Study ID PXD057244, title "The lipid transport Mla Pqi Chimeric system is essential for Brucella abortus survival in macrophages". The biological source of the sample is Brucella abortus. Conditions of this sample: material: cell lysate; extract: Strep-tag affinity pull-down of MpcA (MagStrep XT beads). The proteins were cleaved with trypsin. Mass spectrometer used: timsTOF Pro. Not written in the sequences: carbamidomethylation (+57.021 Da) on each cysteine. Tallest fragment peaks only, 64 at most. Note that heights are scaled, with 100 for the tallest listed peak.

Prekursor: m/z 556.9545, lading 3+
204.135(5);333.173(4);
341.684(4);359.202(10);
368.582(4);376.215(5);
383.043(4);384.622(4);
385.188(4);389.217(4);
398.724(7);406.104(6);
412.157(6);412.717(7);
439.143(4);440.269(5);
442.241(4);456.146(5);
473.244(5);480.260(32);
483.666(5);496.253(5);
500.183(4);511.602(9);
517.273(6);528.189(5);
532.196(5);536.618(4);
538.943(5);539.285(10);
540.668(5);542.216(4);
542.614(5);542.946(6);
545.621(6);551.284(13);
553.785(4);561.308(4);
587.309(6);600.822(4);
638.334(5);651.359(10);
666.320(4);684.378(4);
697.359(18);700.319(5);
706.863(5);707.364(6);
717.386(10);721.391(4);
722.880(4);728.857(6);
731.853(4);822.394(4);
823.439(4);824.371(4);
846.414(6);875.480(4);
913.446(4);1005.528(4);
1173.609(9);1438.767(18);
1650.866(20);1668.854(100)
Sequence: TEHKDVLEGIRN(deam)EK (confidence 95%)
Molecular formula: C70H117N21O26 | Error: -3.7 ppm | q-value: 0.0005 | Protein match: ATP synthase subunit alpha (atpA, Q57B86)
Identified fragments: precursor = 1668.854, y(8)^2 = 480.260, b(12)^2 = 697.359, y(12) = 1438.767, precursor-17^3 = 551.284, y(6)^2 = 359.202, y(11)^2 = 651.359, y(6) = 717.386, y(10) = 1173.609, y(10)^2 = 587.309, b(4) = 496.253, int. GIRN(deam) = 442.241, b(7) = 823.439